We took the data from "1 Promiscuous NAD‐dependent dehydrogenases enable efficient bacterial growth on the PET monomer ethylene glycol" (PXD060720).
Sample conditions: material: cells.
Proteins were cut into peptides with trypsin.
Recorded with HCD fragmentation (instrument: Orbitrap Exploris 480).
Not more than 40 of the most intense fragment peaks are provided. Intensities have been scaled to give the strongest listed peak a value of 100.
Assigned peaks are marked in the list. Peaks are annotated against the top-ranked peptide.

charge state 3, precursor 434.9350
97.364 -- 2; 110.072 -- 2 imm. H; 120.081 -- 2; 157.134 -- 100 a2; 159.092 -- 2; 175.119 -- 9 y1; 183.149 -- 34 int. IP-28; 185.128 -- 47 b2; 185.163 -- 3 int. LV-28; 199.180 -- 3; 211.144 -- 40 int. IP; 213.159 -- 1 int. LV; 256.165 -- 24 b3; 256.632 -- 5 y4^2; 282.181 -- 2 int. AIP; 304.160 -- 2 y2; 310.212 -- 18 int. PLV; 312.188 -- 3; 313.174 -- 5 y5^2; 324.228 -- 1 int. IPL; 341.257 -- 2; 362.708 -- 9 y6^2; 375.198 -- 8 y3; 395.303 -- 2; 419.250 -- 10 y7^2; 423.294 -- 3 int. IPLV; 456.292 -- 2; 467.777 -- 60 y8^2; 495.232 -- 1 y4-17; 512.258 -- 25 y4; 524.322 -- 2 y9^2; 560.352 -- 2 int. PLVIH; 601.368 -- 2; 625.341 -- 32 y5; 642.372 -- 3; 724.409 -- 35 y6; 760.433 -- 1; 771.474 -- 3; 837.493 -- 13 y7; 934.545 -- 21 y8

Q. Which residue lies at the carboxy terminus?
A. R = arginine.

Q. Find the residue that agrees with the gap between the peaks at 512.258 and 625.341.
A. Gap 113.083: leucine or isoleucine (L/I), residue mass 113.084.

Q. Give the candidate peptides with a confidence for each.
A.
  ALAIPLVIHAER	firm

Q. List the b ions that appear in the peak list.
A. b2 and b3.

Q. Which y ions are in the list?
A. y1, y2, y3, y4, y5, y6, y7, y8 and y9.

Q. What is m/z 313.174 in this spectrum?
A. m/z 313.174 is identified as y5^2, representing the last 5 residues (IHAER), charge 2+.

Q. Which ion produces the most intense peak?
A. m/z 157.134 is assigned as a2, that is, the first 2 residues (AL), charge 1+, minus CO.